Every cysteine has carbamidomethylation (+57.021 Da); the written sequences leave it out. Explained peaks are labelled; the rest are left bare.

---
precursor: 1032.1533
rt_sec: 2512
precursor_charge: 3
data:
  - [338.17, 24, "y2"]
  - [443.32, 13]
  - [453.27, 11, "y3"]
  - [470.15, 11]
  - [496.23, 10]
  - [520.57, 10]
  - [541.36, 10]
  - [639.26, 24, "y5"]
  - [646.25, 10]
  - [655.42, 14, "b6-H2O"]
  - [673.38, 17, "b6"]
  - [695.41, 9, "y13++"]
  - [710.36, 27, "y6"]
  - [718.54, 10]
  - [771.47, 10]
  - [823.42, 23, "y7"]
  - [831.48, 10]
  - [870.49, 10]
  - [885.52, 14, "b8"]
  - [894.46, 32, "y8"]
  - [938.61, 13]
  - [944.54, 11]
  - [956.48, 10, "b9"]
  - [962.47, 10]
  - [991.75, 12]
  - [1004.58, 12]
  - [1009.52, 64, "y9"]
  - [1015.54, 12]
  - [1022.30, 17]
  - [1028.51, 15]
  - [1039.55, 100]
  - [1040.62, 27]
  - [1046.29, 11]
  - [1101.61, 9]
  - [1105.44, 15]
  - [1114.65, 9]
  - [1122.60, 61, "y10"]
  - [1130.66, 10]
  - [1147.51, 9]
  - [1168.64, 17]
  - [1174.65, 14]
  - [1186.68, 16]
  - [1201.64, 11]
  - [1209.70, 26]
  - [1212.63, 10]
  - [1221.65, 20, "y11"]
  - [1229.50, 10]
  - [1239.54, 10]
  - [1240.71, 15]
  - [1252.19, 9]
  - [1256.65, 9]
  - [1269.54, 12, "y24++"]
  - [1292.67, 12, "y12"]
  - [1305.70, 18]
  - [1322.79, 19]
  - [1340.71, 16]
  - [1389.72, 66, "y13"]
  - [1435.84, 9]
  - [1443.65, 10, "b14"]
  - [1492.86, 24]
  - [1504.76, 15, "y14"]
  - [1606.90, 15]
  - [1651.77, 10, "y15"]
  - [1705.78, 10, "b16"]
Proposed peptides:
* TLETLDPDAADATEFDPAVLDALAADDYR (0.99)
Elemental formula: C134H204N32O52
Bonds covered: 17 of 28
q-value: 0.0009

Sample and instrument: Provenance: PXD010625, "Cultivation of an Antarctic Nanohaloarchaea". Cell pellet bead-beaten in RIPA buffer; proteins separated on 3-8% Tris-acetate gel, silver-stained, sliced by size range, reduced, alkylated, trypsin-digested in gel; nanoLC-MS/MS on Orbitrap Fusion Lumos. Proteolytic enzyme: trypsin. The instrument in this experiment was Orbitrap Fusion Lumos. Expect fragment mass errors of up to 0.5 m/z.